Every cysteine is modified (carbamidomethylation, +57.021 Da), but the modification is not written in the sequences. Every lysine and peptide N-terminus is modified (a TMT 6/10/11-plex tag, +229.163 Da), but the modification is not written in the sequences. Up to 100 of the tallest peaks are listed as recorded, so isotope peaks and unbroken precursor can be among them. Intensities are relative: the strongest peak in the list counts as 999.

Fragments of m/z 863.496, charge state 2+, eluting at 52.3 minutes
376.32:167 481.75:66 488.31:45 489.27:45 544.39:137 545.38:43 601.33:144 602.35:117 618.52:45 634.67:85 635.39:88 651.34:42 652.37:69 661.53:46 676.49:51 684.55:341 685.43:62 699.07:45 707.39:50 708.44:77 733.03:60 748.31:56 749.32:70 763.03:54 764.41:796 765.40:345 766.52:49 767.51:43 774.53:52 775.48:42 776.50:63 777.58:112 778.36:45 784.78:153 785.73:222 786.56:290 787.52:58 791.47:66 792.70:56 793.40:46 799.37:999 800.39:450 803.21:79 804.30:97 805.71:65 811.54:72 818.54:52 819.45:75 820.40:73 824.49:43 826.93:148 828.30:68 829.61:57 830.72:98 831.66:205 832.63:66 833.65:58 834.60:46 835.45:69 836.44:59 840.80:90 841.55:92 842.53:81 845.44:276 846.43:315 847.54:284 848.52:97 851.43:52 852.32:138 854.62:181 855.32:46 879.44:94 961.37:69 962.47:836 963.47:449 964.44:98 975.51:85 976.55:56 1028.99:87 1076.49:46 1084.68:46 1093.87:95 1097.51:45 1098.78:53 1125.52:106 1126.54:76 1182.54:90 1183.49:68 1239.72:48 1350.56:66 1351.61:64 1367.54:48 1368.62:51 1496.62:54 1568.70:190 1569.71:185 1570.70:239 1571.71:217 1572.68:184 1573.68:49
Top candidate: EMKDYGPAK (high, 99%)
Modified residues: only the fixed ones
Calculated monoisotopic mass: 1724.9740 Da
Explained intensity: 34%
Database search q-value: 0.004
Residues whose order the peaks leave open: M2-K3, P7-A8
Assignments: 376.32 y1, 544.39 y3, 545.38 y3 isotope, 601.33 y4, 684.55 y8^2, 764.41 y5, 765.40 y5 isotope, 819.45 a3, 829.61 b3-H2O, 847.54 b3, 848.52 b3 isotope, 854.62 precursor-H2O^2, 879.44 y6, 962.47 b4, 963.47 b4 isotope, 1125.52 b5, 1126.54 b5 isotope, 1182.54 b6, 1183.49 b6 isotope

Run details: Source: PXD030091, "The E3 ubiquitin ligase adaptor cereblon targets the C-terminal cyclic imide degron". Species in the dataset: Homo sapiens and Bos taurus. Recorded for this sample: strain: HEK293T; material: cells. The peptides come from proteins digested with trypsin. Fragmentation: CID; instrument: Orbitrap Fusion Lumos. Fragments were measured at unit resolution, so match them within 0.5 m/z.